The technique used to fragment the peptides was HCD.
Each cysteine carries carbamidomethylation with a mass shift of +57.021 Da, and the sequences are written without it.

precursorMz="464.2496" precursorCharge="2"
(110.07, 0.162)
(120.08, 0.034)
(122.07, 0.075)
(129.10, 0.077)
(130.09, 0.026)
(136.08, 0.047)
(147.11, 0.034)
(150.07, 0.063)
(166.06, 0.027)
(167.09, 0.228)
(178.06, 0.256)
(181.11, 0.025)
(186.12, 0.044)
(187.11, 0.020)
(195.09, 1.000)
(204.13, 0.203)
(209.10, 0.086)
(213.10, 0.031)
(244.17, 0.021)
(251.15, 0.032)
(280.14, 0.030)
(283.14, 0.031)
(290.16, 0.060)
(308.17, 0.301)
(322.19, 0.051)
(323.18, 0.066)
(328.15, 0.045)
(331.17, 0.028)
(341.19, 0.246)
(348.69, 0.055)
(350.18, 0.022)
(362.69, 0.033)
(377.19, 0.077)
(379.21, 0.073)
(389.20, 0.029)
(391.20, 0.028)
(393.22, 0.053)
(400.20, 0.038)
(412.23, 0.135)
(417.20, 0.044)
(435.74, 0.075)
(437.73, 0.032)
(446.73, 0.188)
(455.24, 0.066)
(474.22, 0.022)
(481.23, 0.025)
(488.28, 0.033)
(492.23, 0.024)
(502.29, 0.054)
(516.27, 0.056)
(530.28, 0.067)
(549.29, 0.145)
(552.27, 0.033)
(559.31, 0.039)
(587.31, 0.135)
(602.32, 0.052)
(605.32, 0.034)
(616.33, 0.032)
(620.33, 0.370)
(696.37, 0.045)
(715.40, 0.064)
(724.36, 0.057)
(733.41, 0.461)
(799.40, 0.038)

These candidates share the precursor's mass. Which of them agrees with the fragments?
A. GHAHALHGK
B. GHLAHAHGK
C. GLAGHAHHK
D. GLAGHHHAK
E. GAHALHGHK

B, peptide GHLAHAHGK. Matched b and y ions stand at 11 for A, 16 for B, 3 for C, 3 for D and 5 for E.

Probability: 0.99
Ions assigned:
* 147.11 = y1
* 204.13 = y2
* 341.19 = y3
* 412.23 = y4
* 549.29 = y5
* 620.33 = y6
* 733.41 = y7
* 435.74 = y8²⁺
* 195.09 = b2
* 308.17 = b3
* 379.21 = b4
* 516.27 = b5
* 587.31 = b6
* 724.36 = b7
* 362.69 = b7²⁺
* 391.20 = b8²⁺
* 129.10 = y1-H2O
* 130.09 = y1-NH3
* 186.12 = y2-H2O
* 187.11 = y2-NH3
* 323.18 = y3-H2O
* 290.16 = b3-H2O
* 167.09 = a2
* 488.28 = a5
* 559.31 = a6
* 696.37 = a7
* 455.24 = precursor-H2O²⁺
* 181.11 = internal AH-CO
* 209.10 = internal AH
* 251.15 = internal HL
* 280.14 = internal AHA
* 322.19 = internal HLA
* 393.22 = internal LAHA
* 417.20 = internal AHAH
* 110.07 = imm. H